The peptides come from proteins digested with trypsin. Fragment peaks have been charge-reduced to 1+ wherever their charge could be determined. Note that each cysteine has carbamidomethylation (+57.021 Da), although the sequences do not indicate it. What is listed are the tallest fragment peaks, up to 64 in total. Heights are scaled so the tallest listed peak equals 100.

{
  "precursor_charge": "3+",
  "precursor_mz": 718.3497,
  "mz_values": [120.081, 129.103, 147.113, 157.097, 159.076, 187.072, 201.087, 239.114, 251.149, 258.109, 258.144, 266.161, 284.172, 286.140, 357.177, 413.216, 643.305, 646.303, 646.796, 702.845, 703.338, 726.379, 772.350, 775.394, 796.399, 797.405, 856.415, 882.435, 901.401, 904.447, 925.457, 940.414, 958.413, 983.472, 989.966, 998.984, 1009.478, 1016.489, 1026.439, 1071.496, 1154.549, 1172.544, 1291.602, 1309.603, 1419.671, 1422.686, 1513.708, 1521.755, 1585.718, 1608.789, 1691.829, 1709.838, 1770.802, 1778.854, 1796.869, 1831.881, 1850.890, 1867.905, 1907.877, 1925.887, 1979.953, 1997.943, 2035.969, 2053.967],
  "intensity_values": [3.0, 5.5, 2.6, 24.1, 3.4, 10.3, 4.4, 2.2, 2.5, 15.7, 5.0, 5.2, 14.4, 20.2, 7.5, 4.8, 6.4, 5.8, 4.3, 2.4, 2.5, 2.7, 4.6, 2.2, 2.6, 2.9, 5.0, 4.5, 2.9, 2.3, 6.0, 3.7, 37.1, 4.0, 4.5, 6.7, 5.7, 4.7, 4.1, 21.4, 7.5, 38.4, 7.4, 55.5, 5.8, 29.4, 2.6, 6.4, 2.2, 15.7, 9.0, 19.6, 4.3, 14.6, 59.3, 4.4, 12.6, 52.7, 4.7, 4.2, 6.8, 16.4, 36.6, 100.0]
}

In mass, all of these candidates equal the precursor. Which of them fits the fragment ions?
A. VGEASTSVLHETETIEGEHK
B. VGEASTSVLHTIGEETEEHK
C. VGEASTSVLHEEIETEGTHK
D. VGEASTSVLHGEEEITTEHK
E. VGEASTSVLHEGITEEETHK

B, peptide VGEASTSVLHTIGEETEEHK.

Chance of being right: 0.99
Peak identities: 147.113 [y1+], 284.172 [y2+], 413.216 [y3+], 643.305 [y5+], 772.350 [y6+], 958.413 [y8+], 1071.496 [y9+], 1172.544 [y10+], 1309.603 [y11+], 1422.686 [y12+], 1521.755 [y13+], 1608.789 [y14+], 1709.838 [y15+], 1796.869 [y16+], 1867.905 [y17+], 998.984 [y18++], 2053.967 [y19+], 157.097 [b2+], 286.140 [b3+], 357.177 [b4+], 266.161 [y2-H2O+], 1291.602 [y11-H2O+], 646.303 [y11-H2O++], 646.796 [y11-NH3++], 702.845 [y12-H2O++], 703.338 [y12-NH3++], 1691.829 [y15-H2O+], 1778.854 [y16-H2O+], 1850.890 [y17-NH3+], 925.457 [y17-H2O++], 989.966 [y18-H2O++], 2035.969 [y19-H2O+], 129.103 [a2+], 258.144 [a3+], 159.076 [AS internal], 187.072 [GE internal], 201.087 [EA internal], 239.114 [HT internal], 251.149 [LH internal], 258.109 [GEA internal]